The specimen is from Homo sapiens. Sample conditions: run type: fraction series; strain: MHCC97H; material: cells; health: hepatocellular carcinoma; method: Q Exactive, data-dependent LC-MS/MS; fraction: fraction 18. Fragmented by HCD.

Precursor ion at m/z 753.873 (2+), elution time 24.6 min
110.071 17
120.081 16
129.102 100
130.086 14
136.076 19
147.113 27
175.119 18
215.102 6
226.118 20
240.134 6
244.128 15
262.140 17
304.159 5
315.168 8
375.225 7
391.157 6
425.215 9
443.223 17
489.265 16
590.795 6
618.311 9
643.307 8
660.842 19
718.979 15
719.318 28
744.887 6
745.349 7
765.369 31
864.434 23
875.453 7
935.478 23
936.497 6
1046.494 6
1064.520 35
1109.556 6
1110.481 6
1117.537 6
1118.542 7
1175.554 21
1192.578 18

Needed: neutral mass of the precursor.
1505.731 Da, i.e. (m/z − 1.00728) × 2.

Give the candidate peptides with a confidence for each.
ADKQEAVFENLDK
Confidence in the match: 0.99

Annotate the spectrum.
129.10  y1-H2O
1064.52  y9
765.37  y6
147.11  y1
935.48  y8
864.43  y7
1175.55  y10-NH3
660.84  y11++
1192.58  y10
443.22  b4
262.14  y2
489.27  y4
120.08  imm F
244.13  y2-H2O
130.09  y1-NH3
618.31  y5
425.22  b4-H2O
315.17  b3
643.31  b6
745.35  precursor-NH3++
375.23  y3
391.16  internal FEN

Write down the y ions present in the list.
y1, y2, y3, y4, y5, y6, y7, y8, y9, y10 and y11.

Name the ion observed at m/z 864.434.
m/z 864.434 is due to y7, that is, the last 7 residues (VFENLDK), charge 1+.

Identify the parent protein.
Sulfide:quinone oxidoreductase, mitochondrial (SQOR, Q9Y6N5), residues 268 to 280.